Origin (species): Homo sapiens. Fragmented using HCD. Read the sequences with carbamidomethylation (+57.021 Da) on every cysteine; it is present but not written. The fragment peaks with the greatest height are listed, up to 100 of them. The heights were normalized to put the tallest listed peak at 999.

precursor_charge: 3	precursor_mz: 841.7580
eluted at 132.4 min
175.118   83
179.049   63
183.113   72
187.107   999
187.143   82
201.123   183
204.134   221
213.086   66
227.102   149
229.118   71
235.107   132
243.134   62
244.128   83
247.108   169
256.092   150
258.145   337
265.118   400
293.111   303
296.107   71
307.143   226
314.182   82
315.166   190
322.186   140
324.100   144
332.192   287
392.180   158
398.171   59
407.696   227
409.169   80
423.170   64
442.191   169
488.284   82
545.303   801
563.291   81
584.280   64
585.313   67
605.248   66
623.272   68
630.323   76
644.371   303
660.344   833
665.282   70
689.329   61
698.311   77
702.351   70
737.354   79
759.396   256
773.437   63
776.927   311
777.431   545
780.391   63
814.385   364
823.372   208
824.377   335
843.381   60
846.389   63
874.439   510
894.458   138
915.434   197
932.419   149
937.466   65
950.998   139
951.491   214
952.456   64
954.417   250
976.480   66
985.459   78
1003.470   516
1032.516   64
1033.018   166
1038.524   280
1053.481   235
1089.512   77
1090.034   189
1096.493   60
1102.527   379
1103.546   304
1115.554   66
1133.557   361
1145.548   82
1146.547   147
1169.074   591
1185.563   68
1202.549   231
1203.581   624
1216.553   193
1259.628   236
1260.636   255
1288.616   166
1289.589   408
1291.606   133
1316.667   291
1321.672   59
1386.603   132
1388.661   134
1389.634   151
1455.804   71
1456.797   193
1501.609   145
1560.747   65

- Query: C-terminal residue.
  Lysine (K)

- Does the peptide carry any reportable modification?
  No modification to report.

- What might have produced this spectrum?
  SVASDYLDLDKITVEDDVGGVQGK - highly likely

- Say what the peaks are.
  183.113 → TV-H2O internal
187.107 → b2
201.123 → TV internal
204.134 → y2
229.118 → LD internal
244.128 → DK internal
258.145 → b3
314.182 → y3-H2O
315.166 → y3-NH3
332.192 → y3
392.180 → DYL internal
442.191 → b5-H2O
488.284 → y5
545.303 → y6
605.248 → b6-H2O
623.272 → b6
644.371 → y7
702.351 → b13-H2O^2+
759.396 → y8
780.391 → y15^2+
894.458 → y17^2+
950.998 → y18^2+
985.459 → y10-H2O
1003.470 → y10
1032.516 → y19^2+
1090.034 → y20^2+
1102.527 → y11
1133.557 → y21^2+
1169.074 → y22^2+
1185.563 → y12-H2O
1203.581 → y12
1316.667 → y13

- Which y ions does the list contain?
  y2, y3, y5, y6, y7, y8, y10, y11, y12, y13, y15, y17, y18, y19, y20, y21 and y22.

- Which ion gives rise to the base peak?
  The signal at m/z 187.107 is annotated b2: the first 2 residues (SV), charge 1+.

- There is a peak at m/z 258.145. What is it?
  Assignment for m/z 258.145: b3, i.e. the first 3 residues (SVA), charge 1+.

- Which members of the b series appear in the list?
  b2, b3 and b6.